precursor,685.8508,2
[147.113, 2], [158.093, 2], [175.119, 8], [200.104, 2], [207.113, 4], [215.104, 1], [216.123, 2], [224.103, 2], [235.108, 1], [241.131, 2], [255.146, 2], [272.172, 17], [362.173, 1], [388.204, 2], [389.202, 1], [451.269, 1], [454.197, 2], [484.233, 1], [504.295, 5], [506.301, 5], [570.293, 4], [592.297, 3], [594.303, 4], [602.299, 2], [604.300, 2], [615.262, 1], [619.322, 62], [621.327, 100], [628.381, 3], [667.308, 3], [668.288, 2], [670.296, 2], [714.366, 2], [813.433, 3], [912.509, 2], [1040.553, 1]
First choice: AAGMQVVMVPDPR (0.90)
Formula: C58H99N17O17S2; Intensity explained: 15%; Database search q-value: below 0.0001
Peak assignments: [(158.093, "y1-NH3"), (175.119, "y1"), (200.104, "b3"), (255.146, "y2-NH3"), (272.172, "y2"), (714.366, "y6"), (813.433, "y7"), (912.509, "y8"), (1040.553, "y9")]

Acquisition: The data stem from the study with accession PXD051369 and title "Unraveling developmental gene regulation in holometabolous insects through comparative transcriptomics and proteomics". Biological source: Bombyx mori. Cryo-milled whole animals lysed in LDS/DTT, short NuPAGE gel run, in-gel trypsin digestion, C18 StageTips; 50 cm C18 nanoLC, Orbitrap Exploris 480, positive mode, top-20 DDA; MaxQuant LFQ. Experimental condition: material: whole animal; time: pupa, day 3 post-pupation; stage: pupa. The protease here was trypsin. Note that the data were acquired on Orbitrap Exploris 480 with HCD fragmentation.